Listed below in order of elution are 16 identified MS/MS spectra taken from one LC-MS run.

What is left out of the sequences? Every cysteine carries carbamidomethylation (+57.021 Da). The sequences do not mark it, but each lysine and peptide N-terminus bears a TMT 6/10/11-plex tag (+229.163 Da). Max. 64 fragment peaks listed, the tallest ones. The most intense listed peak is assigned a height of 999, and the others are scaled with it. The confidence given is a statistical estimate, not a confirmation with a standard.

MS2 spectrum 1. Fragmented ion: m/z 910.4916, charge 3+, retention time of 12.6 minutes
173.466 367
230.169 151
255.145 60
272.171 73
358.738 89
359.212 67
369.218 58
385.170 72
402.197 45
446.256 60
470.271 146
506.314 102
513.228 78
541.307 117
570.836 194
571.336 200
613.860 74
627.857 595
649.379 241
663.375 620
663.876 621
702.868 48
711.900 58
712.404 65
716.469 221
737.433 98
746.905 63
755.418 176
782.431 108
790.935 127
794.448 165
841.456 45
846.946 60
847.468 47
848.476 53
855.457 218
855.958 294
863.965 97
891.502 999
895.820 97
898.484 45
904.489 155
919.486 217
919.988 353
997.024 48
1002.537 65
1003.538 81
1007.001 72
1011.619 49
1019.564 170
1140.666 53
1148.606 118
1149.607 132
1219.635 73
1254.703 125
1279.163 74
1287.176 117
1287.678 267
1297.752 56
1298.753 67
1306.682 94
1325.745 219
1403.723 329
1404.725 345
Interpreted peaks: 272.171: y2, 470.271: y4, 541.307: y5, 737.433: y7, 369.218: y7^2, 794.448: y8, 891.502: y9, 446.256: y9^2, 1019.564: y10, 1148.606: y11, 1219.635: y12, 1306.682: y13, 1403.723: y14, 1007.001: y20^2, 359.212: b1, 716.469: b2, 358.738: b2^2, 1011.619: b5, 506.314: b5^2, 1140.666: b6, 570.836: b6^2, 1254.703: b7, 627.857: b7^2, 1325.745: b8, 663.375: b8^2, 711.900: b9^2, 755.418: b10^2, 790.935: b11^2, 855.457: b12^2, 919.486: b13^2, 255.145: y2-NH3, 1002.537: y10-NH3, 746.905: b10-NH3^2, 846.946: b12-NH3^2, 1297.752: a8, 904.489: parent-NH3^3, 385.170: int(PSAE), 513.228: int(PTENA), 230.169: cleaved tag, 571.336: b6^2 iso1, 663.876: b8^2 iso1, 712.404: b9^2 iso1, 855.958: b12^2 iso1, 919.988: b13^2 iso1, 1003.538: y10-NH3 iso1, 1149.607: y11 iso1, 1298.753: a8 iso1, 1404.725: y14 iso1
Call: EKPPTENAPSAEQPGPVAPTPR at M+1 (very strong, 99%)
Chemical formula: C114[13C]8H196N30[15N]2O38
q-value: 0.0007
Source protein: Uncharacterized protein (CTHT_0030730, G0S452)

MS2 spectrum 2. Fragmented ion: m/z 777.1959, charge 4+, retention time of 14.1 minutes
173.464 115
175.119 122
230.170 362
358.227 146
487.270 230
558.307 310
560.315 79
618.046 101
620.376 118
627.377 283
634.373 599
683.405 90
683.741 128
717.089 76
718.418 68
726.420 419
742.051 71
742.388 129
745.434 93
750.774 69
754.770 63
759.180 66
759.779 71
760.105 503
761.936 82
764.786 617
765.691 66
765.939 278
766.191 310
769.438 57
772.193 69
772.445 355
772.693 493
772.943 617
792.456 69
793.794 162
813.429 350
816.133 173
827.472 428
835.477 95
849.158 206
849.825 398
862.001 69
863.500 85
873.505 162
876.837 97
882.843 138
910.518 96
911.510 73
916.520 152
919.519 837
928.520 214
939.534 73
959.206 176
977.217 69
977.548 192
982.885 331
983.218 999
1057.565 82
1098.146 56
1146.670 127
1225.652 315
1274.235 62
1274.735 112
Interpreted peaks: 175.119: y1, 560.315: y5, 827.472: y8, 928.520: y9, 1057.565: y10, 1225.652: y12, 835.477: y14^2, 919.519: y16^2, 1098.146: y17^2, 1146.670: y18^2, 764.786: y18^3, 793.794: y19^3, 1274.235: y21^2, 849.825: y21^3, 873.505: y22^3, 916.520: y23^3, 358.227: b1, 487.270: b2, 558.307: b3, 813.429: b6, 634.373: b8^2, 718.418: b10^2, 761.936: b11^2, 627.377: b12^3, 683.405: b14^3, 726.420: b15^3, 760.105: b16^3, 792.456: b17^3, 816.133: b18^3, 849.158: b19^3, 882.843: b20^3, 939.534: b22^3, 977.548: b23^3, 910.518: y9-H2O, 772.445: parent-H2O^4, 772.693: parent-NH3^4, 230.170: cleaved tag, 683.741: b14^3 iso1, 772.943: parent-NH3^4 iso1, 1274.735: y21^2 iso1
Call: QEAPASPKPASKPAETPAVTLGNR at M+1 (very strong, 99%)
Chemical formula: C128[13C]12H233N34[15N]3O41
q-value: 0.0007
Source protein: dihydrolipoyllysine-residue succinyltransferase (CTHT_0048180, G0SAX9)

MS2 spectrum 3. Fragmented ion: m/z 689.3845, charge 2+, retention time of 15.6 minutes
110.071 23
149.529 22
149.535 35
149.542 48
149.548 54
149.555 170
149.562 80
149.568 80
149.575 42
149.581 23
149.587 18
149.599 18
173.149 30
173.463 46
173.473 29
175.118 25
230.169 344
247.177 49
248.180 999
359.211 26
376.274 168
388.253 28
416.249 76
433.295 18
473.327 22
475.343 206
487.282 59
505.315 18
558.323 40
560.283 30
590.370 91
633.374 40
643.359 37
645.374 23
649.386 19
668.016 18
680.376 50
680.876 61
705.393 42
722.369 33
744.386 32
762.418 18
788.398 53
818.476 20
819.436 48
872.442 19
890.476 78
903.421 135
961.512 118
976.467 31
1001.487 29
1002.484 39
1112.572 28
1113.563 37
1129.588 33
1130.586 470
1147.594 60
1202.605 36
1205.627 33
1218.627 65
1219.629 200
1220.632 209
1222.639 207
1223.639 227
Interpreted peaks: 376.274: y1, 505.315: y2, 633.374: y3, 762.418: y4, 819.436: y5, 890.476: y6, 961.512: y7, 416.249: b1, 487.282: b2, 558.323: b3, 744.386: b5, 872.442: b6, 1001.487: b7, 388.253: a1, 230.169: cleaved tag, 1002.484: b7 iso1
Call: WAAGEQEK at M+1 (very strong, 99%)
Chemical formula: C56[13C]8H99N13[15N]2O18
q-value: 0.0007
Source protein: Putative transcriptional repressor protein (CTHT_0005420, G0RY49)

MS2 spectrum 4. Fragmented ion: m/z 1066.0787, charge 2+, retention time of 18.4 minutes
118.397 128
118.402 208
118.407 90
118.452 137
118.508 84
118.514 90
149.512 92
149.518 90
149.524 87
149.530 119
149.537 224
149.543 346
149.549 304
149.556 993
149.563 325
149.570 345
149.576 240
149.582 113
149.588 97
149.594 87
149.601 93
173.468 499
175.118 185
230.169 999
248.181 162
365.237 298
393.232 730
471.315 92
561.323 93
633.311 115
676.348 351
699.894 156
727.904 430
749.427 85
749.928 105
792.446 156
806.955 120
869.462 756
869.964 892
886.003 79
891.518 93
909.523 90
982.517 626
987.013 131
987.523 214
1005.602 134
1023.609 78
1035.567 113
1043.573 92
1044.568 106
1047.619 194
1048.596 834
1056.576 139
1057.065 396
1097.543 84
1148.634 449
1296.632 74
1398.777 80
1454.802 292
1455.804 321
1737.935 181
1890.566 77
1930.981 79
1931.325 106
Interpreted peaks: 175.118: y1, 633.311: y5, 982.517: y8, 1097.543: y9, 1454.802: y10, 727.904: y10^2, 1737.935: y13, 869.462: y13^2, 393.232: b1, 561.323: b3, 676.348: b4, 1148.634: b6, 1398.777: b8, 699.894: b8^2, 749.427: b9^2, 365.237: a1, 1056.576: parent-H2O^2, 1057.065: parent-NH3^2, 230.169: cleaved tag, 749.928: b9^2 iso1, 869.964: y13^2 iso1, 1455.804: y10 iso1
Call: YPADKDIHVNWTGR at M+1 (very strong, 99%)
Chemical formula: C91[13C]8H150N24[15N]2O26
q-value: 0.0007
Source protein: 6-phosphogluconate dehydrogenase, decarboxylating (CTHT_0060270, G0SEZ8)

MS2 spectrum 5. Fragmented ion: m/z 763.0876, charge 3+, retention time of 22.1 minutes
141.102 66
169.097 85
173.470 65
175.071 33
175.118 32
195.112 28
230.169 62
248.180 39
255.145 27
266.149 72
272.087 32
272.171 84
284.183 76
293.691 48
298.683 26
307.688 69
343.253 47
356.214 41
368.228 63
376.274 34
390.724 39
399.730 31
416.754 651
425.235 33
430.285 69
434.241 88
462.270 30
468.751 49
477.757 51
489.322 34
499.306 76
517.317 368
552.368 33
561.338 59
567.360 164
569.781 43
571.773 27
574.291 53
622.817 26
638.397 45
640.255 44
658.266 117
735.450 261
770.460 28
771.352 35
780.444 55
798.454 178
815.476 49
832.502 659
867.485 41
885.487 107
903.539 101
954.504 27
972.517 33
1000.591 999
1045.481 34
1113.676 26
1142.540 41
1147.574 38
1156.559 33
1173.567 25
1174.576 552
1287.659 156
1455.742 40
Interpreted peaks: 175.118: y1, 272.171: y2, 567.360: y5, 284.183: y5^2, 638.397: y6, 735.450: y7, 368.228: y7^2, 832.502: y8, 416.754: y8^2, 903.539: y9, 1000.591: y10, 1113.676: y11, 343.253: b1, 430.285: b2, 517.317: b3, 798.454: b6, 885.487: b7, 972.517: b8, 1174.576: b10, 1287.659: b11, 1455.742: b13, 255.145: y2-NH3, 815.476: y8-NH3, 499.306: b3-H2O, 780.444: b6-H2O, 954.504: b8-H2O, 1156.559: b10-H2O, 489.322: a3, 770.460: a6, 141.102: int(PA-CO), 169.097: int(PA), 175.071: int(SS), 195.112: int(PP), 266.149: int(PAP), 434.241: int(PAPPA), 462.270: int(PPAPV), 561.338: int(PPAPVV), 230.169: cleaved tag
Call: LSSPPSSSSDLPAPPAPVVPR (very strong, 99%)
Chemical formula: C99[13C]4H168N25[15N]O32
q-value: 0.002
Source protein: Ubiquitin-like domain-containing protein (CTHT_0006060, G0RYB1)

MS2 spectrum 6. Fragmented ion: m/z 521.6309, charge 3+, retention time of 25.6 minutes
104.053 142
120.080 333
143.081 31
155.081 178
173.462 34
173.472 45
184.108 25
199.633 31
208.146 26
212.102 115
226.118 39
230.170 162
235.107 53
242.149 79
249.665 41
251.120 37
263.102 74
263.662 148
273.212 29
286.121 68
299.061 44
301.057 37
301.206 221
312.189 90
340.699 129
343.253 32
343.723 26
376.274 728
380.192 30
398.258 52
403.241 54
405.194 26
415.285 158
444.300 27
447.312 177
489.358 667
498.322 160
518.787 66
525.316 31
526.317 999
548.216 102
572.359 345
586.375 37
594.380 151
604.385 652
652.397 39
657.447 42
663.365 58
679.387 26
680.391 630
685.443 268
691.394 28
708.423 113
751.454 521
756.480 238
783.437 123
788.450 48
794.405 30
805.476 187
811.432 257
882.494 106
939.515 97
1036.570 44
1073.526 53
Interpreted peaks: 376.274: y1, 489.358: y2, 604.385: y3, 751.454: y4, 882.494: y5, 939.515: y6, 1036.570: y7, 518.787: y7^2, 301.206: b1, 398.258: b2, 526.317: b3, 680.391: b5, 811.432: b6, 1073.526: b8, 586.375: y3-H2O, 663.365: b5-NH3, 794.405: b6-NH3, 273.212: a1, 498.322: a3, 652.397: a5, 783.437: a6, 155.081: int(PG), 226.118: int(PQ), 235.107: int(FD-CO), 263.102: int(FD), 286.121: int(PGM), 380.192: int(PQPG), 548.216: int(PGMFD), 104.053: M immonium, 120.080: F immonium, 230.170: cleaved tag
Call: APQPGMFDLK at M+1 (very strong, 99%)
Chemical formula: C66[13C]8H118N14[15N]2O18S
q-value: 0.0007
Source protein: Putative fatty acid binding protein (CTHT_0038410, G0S8K5)

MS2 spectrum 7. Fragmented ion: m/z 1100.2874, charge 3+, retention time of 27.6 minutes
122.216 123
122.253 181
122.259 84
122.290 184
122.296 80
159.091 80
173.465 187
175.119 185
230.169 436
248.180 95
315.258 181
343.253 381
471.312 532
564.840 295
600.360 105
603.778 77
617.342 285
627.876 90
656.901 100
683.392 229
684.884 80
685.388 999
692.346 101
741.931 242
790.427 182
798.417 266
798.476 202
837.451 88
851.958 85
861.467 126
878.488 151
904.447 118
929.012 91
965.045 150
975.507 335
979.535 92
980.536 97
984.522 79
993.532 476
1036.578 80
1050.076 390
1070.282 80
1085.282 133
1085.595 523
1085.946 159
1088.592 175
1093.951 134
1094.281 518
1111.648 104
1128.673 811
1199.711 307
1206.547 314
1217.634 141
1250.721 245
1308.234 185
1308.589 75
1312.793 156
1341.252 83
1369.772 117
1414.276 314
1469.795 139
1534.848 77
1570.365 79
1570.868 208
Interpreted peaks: 175.119: y1, 617.342: y5, 1128.673: y8, 564.840: y8^2, 1199.711: y9, 600.360: y9^2, 1312.793: y10, 656.901: y10^2, 851.958: y13^2, 965.045: y15^2, 1250.721: y18^2, 1308.234: y19^2, 1414.276: y21^2, 343.253: b1, 471.312: b2, 683.392: b4, 798.417: b5, 627.876: b7^2, 1369.772: b8, 685.388: b8^2, 741.931: b9^2, 798.476: b10^2, 878.488: b11^2, 929.012: b12^2, 993.532: b13^2, 1050.076: b14^2, 1085.595: b15^2, 1341.252: b18^2, 1111.648: y8-NH3, 1469.795: y22-NH3^2, 984.522: b13-H2O^2, 315.258: a1, 1093.951: parent-H2O^3, 1094.281: parent-NH3^3, 230.169: cleaved tag
Call: IQPDDKVDILCTELAPGKPITMR at M+1 (very strong, 99%)
Chemical formula: C137[13C]12H252N33[15N]3O42S2
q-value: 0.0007
Source protein: Aconitate hydratase, mitochondrial (CTHT_0048840, G0SB45)

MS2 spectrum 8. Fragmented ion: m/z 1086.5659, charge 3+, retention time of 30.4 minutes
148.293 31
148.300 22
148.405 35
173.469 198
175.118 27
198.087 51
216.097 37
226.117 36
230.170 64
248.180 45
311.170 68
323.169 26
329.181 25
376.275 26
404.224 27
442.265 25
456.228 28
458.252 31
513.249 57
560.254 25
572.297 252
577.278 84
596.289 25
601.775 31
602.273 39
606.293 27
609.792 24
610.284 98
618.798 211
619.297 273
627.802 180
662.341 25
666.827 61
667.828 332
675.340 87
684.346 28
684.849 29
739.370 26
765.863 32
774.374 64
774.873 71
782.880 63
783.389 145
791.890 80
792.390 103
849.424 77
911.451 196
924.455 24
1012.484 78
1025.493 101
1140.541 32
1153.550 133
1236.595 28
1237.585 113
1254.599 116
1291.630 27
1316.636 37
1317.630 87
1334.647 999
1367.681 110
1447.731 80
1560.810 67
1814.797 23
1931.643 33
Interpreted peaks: 175.118: y1, 404.224: y3, 849.424: y8, 1012.484: y9, 1140.541: y10, 1237.585: y11, 619.297: y11^2, 1334.647: y12, 667.828: y12^2, 1447.731: y13, 1560.810: y14, 458.252: b2, 572.297: b3, 783.389: b5, 911.451: b6, 1025.493: b7, 1153.550: b8, 1254.599: b9, 1367.681: b10, 1316.636: y12-H2O, 1317.630: y12-NH3, 1236.595: b9-H2O, 198.087: int(QS-H2O), 216.097: int(QS), 226.117: int(PQ), 311.170: int(LQS-H2O), 323.169: int(PPQ), 329.181: int(LQS), 442.265: int(LQSI), 230.170: cleaved tag
Call: NNNPNQNQTLQSILIPPQYGGLSMTQR at M+2 (very strong, 99%)
Chemical formula: C136[13C]4H228N41[15N]O45S
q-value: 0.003
Source protein: ubiquitinyl hydrolase 1 (CTHT_0061210, G0SF90)

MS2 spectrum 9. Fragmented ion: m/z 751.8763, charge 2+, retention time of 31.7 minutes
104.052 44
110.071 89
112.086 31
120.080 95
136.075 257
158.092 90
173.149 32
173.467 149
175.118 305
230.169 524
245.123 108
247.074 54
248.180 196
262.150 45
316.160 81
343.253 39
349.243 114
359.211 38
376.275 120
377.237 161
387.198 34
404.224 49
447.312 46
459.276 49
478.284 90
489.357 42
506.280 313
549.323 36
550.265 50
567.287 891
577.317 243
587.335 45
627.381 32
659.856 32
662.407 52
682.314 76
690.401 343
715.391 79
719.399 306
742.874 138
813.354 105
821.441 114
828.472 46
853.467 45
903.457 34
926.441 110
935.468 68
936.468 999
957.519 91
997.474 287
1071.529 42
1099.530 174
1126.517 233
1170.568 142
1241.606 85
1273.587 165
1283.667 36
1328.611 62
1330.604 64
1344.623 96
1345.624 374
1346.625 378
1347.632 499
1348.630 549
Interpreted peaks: 175.118: y1, 262.150: y2, 404.224: y4, 567.287: y5, 682.314: y6, 813.354: y7, 926.441: y8, 997.474: y9, 1126.517: y10, 377.237: b1, 506.280: b2, 577.317: b3, 690.401: b4, 821.441: b5, 936.468: b6, 1099.530: b7, 1170.568: b8, 1241.606: b9, 158.092: y1-NH3, 245.123: y2-NH3, 316.160: y3-NH3, 387.198: y4-NH3, 550.265: y5-NH3, 349.243: a1, 478.284: a2, 549.323: a3, 662.407: a4, 1071.529: a7, 742.874: parent-H2O^2, 247.074: int(MD), 104.052: M immonium, 112.086: R-NH3 immonium, 120.080: F immonium, 136.075: Y immonium, 230.169: cleaved tag
Call: FEALMDYAASR (very strong, 99%)
Chemical formula: C64[13C]4H104N15[15N]O20S
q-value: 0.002
Source protein: Citrate synthase (CTHT_0010810, G0S0Q0)

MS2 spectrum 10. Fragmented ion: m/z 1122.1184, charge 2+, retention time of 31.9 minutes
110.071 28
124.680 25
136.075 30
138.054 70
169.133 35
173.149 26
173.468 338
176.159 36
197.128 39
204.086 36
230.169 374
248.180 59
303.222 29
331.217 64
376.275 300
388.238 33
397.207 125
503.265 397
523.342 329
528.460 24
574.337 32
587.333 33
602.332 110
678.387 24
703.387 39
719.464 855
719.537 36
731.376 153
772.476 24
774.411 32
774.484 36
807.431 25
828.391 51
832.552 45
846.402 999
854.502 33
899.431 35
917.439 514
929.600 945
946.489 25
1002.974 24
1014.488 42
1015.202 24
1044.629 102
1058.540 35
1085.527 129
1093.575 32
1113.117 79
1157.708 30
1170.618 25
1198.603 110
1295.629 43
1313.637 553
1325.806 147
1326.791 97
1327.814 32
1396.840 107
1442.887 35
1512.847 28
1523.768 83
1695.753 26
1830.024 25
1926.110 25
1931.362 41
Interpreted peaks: 376.275: y1, 523.342: y2, 719.464: y4, 832.552: y5, 929.600: y6, 1044.629: y7, 1157.708: y8, 1325.806: y10, 1396.840: y11, 331.217: b1, 388.238: b2, 503.265: b3, 602.332: b4, 731.376: b5, 846.402: b6, 917.439: b7, 1014.488: b8, 1085.527: b9, 1198.603: b10, 1313.637: b11, 1523.768: b13, 828.391: b6-H2O, 899.431: b7-H2O, 1295.629: b11-H2O, 303.222: a1, 574.337: a4, 1170.618: a10, 169.133: int(PV-CO), 197.128: int(PV), 397.207: int(PALD), 230.169: cleaved tag
Call: TGDVEDAPALDPLPVFK at M+1 (very strong, 99%)
Chemical formula: C97[13C]8H166N20[15N]2O31
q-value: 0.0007
Source protein: Putative 2 iron, 2 sulfur cluster binding protein (CTHT_0047550, G0S9X8)

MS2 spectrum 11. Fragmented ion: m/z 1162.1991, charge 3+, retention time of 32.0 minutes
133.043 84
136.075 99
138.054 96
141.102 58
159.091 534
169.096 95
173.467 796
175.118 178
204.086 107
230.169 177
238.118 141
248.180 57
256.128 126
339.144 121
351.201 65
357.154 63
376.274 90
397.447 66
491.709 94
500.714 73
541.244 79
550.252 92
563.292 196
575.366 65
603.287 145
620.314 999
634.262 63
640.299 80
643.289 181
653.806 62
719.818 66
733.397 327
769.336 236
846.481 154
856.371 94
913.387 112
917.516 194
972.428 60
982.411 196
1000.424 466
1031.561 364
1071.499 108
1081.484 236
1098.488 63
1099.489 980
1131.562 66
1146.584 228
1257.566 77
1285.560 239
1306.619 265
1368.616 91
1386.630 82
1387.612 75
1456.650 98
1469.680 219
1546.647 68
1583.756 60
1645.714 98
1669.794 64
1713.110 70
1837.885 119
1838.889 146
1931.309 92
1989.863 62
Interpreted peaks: 175.118: y1, 563.292: y4, 620.314: y5, 733.397: y6, 846.481: y7, 917.516: y8, 1031.561: y9, 1146.584: y10, 1306.619: y11, 653.806: y11^2, 1469.680: y12, 1669.794: y14, 1837.885: y16, 640.299: b3, 769.336: b4, 856.371: b5, 913.387: b6, 1000.424: b7, 1099.489: b8, 1285.560: b9, 1546.647: b11, 1645.714: b12, 603.287: y5-NH3, 982.411: b7-H2O, 1081.484: b8-H2O, 1368.616: b10-H2O, 972.428: a7, 1071.499: a8, 1257.566: a9, 141.102: int(PA-CO), 169.096: int(PA), 238.118: int(PAS-H2O), 256.128: int(PAS), 133.043: C(cam) immonium, 136.075: Y immonium, 159.091: W immonium, 230.169: cleaved tag, 1838.889: y16 iso1
Call: SCYESGSVWTCVPASIYCN(deam)NALIGPYQR at M+2 (strong, 85%); alternatively another sequence or form (very weak, 15%)
Chemical formula: C149[13C]4H229N38[15N]O48S3
Source protein: Carboxypeptidase (CTHT_0026440, G0S6J5)

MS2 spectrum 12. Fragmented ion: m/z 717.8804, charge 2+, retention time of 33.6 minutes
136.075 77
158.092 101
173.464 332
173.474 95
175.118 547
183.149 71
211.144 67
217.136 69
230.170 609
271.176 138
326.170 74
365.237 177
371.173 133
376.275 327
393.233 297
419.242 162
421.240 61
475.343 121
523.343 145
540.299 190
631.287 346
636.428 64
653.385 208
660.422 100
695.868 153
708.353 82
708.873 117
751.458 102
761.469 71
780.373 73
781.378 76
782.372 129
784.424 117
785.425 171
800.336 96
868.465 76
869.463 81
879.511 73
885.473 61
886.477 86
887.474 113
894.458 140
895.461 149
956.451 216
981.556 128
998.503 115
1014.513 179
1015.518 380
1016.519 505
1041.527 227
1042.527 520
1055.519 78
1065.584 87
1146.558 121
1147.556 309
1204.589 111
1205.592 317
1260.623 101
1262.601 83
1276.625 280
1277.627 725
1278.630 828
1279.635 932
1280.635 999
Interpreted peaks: 175.118: y1, 419.242: y3, 780.373: y6, 393.233: b1, 540.299: b2, 653.385: b3, 784.424: b4, 885.473: b5, 1014.513: b6, 158.092: y1-NH3, 271.176: y2-NH3, 365.237: a1, 136.075: Y immonium, 230.170: cleaved tag, 781.378: y6 iso1, 785.425: b4 iso1, 886.477: b5 iso1, 887.474: b5 iso2, 1015.518: b6 iso1, 1016.519: b6 iso2
Call: YFLMTEMLR at M+2 (very strong, 99%)
Chemical formula: C63[13C]4H106N13[15N]O16S2
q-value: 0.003
Source protein: Oxidoreductase-like protein (CTHT_0050220, G0SBG8)

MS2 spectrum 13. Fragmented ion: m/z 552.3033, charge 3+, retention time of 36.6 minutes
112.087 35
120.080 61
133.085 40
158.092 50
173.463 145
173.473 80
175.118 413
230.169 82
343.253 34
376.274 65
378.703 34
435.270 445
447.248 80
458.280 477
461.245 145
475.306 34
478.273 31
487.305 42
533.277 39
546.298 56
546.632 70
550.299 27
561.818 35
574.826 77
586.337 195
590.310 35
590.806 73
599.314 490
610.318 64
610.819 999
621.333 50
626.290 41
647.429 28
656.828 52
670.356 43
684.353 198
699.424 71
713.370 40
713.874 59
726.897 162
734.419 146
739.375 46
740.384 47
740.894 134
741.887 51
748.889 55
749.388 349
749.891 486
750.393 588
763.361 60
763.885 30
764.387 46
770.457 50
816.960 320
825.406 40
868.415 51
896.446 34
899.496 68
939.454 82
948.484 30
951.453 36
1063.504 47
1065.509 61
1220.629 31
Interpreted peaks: 175.118: y1, 435.270: y3, 550.299: y4, 621.333: y5, 734.419: y6, 599.314: y10^2, 656.828: y11^2, 343.253: b1, 458.280: b2, 586.337: b3, 699.424: b4, 770.457: b5, 1220.629: b9, 158.092: y1-NH3, 868.415: y7-NH3, 939.454: y8-NH3, 590.310: y10-H2O^2, 590.806: y10-NH3^2, 546.298: parent-H2O^3, 546.632: parent-NH3^3, 112.087: R-NH3 immonium, 120.080: F immonium, 230.169: cleaved tag
Call: LDQLAELADFLR + a sodium ion in place of a proton (+21.982 Da) (site open) (strong, 90%)
Source protein: Clathrin heavy chain (CTHT_0072960, G0SHQ1)

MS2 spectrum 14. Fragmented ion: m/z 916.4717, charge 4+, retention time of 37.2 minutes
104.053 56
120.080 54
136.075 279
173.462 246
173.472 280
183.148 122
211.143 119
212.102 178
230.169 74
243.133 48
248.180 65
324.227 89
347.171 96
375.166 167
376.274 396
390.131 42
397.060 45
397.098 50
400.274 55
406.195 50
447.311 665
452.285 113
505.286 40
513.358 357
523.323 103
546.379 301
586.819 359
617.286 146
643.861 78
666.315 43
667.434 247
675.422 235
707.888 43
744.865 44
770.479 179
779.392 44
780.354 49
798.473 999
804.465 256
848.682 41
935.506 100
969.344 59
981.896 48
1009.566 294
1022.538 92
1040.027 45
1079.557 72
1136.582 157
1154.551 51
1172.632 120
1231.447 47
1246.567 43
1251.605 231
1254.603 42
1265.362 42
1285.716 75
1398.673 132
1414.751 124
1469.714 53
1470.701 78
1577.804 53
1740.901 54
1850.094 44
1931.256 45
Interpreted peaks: 376.274: y1, 447.311: y2, 546.379: y3, 675.422: y4, 804.465: y5, 935.506: y6, 1022.538: y7, 1079.557: y8, 1136.582: y9, 1251.605: y10, 1398.673: y11, 1469.714: y12, 400.274: b2, 513.358: b3, 667.434: b5, 798.473: b6, 1009.566: b8, 1172.632: b9, 1285.716: b10, 1414.751: b11, 770.479: a6, 183.148: int(LP-CO), 211.143: int(LP), 212.102: int(PN), 243.133: int(LE), 324.227: int(LLP), 347.171: int(QAF), 375.166: int(PNY), 390.131: int(MEE), 406.195: int(YLE), 452.285: int(PLLQ), 523.323: int(PLLQA), 780.354: int(PNYLEY), 104.053: M immonium, 120.080: F immonium, 136.075: Y immonium, 230.169: cleaved tag
Call: GLLPGMPNYLEYYPLLQAFN(deam)GGSMEEVAK at M+2 (strong, 90%)
Chemical formula: C163[13C]8H260N34[15N]2O48S2
Source protein: alpha-amylase (CTHT_0020660, G0S3D9)

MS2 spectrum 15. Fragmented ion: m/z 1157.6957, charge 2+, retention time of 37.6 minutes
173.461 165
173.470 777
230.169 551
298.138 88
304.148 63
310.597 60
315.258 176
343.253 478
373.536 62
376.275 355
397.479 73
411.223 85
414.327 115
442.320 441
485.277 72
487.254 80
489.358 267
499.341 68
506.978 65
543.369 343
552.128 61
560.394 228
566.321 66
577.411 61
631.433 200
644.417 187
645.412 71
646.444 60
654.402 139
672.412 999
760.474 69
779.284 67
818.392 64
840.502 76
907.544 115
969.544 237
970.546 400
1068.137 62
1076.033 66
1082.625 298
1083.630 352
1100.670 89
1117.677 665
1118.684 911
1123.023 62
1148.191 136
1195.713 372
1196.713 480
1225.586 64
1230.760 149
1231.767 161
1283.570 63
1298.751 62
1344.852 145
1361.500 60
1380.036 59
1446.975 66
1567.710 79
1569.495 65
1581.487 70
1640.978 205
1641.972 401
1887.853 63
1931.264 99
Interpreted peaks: 376.275: y1, 489.358: y2, 560.394: y3, 631.433: y4, 760.474: y5, 907.544: y6, 1117.677: y8, 1230.760: y9, 1640.978: y13, 343.253: b1, 442.320: b2, 543.369: b3, 672.412: b4, 840.502: b6, 969.544: b7, 1082.625: b8, 1195.713: b9, 654.402: b4-H2O, 315.258: a1, 414.327: a2, 644.417: a4, 1148.191: parent-NH3^2, 298.138: int(EPA), 411.223: int(PAEI), 487.254: int(PLFE), 230.169: cleaved tag, 970.546: b7 iso1, 1083.630: b8 iso1, 1118.684: y8 iso1, 1196.713: b9 iso1, 1231.767: y9 iso1, 1641.972: y13 iso1
Call: LVTEPAEIIPLFEAALK at M+2 (very strong, 99%)
Chemical formula: C104[13C]8H184N20[15N]2O29
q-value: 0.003
Source protein: DNA replication licensing factor MCM5 (CTHT_0028550, G0S7R5)

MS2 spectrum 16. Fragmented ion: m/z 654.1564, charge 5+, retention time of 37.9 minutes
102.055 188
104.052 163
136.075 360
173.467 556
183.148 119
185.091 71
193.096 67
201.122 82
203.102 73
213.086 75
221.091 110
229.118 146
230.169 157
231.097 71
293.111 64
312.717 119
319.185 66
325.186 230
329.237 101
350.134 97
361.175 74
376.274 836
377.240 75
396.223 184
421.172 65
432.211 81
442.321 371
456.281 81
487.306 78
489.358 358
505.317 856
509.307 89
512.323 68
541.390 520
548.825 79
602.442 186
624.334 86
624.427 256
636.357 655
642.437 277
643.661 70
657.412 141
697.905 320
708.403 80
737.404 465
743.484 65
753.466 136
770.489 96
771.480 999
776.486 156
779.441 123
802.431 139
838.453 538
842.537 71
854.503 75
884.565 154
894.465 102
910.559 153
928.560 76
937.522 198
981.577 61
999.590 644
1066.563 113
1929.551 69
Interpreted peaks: 376.274: y1, 505.317: y2, 636.357: y3, 737.404: y4, 838.453: y5, 937.522: y6, 1066.563: y7, 329.237: b1, 442.321: b2, 541.390: b3, 642.437: b4, 771.480: b5, 884.565: b6, 999.590: b7, 487.306: y2-H2O, 624.427: b4-H2O, 753.466: b5-H2O, 981.577: b7-H2O, 743.484: a5, 185.091: int(DP-CO), 193.096: int(GY-CO), 201.122: int(VT), 203.102: int(TT), 213.086: int(DP), 221.091: int(GY), 229.118: int(ID), 231.097: int(TE), 293.111: int(YE), 325.186: int(PIN), 350.134: int(GYE), 396.223: int(PINA), 421.172: int(AGYE), 509.307: int(PINAL), 102.055: E immonium, 104.052: M immonium, 136.075: Y immonium, 230.169: cleaved tag
Call: VLVTEIDPINALQAAMAGYEVTTMEK at M+1 (very strong, 98%)
Chemical formula: C139[13C]8H243N31[15N]2O45S2
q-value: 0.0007
Source protein: Adenosylhomocysteinase (CTHT_0031560, G0S4M7)

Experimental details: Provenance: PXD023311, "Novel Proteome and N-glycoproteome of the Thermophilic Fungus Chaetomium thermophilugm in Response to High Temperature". This one is from Thermochaetoides thermophila. The sample: strain: CGMCC 3.17990; material: mycelium; medium: CCM medium; time: 3 days growth; temperature: 30, 50 and 55 °C mixed in one TMT set; fraction: 11. The digest was prepared with trypsin. MS/MS on Q Exactive Plus, fragmentation by HCD.